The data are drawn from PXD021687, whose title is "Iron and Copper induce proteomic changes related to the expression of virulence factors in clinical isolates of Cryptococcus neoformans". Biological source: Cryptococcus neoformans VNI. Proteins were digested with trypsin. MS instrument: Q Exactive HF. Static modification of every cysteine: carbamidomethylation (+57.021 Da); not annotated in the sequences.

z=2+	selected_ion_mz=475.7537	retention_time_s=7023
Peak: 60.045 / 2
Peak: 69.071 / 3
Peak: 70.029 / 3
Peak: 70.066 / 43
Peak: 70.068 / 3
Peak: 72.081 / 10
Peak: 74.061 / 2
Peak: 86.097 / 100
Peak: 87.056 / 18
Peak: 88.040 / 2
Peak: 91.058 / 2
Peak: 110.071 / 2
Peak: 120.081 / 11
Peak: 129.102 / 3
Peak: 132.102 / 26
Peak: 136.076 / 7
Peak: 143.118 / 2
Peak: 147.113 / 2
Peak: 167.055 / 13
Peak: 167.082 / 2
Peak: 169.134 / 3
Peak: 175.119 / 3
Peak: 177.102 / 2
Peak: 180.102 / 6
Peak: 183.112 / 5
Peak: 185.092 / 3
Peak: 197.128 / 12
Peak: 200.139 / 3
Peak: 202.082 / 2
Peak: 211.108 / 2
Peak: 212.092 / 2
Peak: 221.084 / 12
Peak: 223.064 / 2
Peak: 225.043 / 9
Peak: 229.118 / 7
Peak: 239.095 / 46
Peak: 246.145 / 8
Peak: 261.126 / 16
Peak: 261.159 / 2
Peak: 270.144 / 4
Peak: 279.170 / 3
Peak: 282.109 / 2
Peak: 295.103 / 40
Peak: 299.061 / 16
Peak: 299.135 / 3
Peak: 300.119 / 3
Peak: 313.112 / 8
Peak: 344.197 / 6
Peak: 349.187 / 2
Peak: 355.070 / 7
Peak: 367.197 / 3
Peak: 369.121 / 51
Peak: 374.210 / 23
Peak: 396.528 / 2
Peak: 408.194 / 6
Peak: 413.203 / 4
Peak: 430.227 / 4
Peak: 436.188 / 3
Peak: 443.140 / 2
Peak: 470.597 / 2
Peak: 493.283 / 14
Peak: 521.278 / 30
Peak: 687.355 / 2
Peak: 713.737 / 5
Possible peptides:
1. IM[Oxidation]LFPSNI [99%]
PTMs: oxidation on M2
Elemental formula: C44H71N9O12S
Explained intensity: 53%
Source protein: Large subunit ribosomal protein L33-b (CNAG_05800, J9VU28)
Protein's organism: Cryptococcus neoformans
Order taken from the database: I1-M2, P5-S6
Annotation: 60.05: Imm-S, 70.07: Imm-P, 86.10: Imm-L/I, 87.06: Imm-N, 120.08: Imm-F, 132.10: y1, 167.08: internal-PS-H2O, 185.09: internal-PS, 197.13: b2-CH4SO, 202.08: internal-SN, 229.12: y2-NH3, 246.15: y2, 261.13: b2, 261.16: internal-LF, 299.14: internal-PSN, 374.21: b3, 408.19: internal-M[Oxidation]LF, 413.20: y4-NH3, 430.23: y4, 493.28: a4, 521.28: b4, 687.36: b6-H2O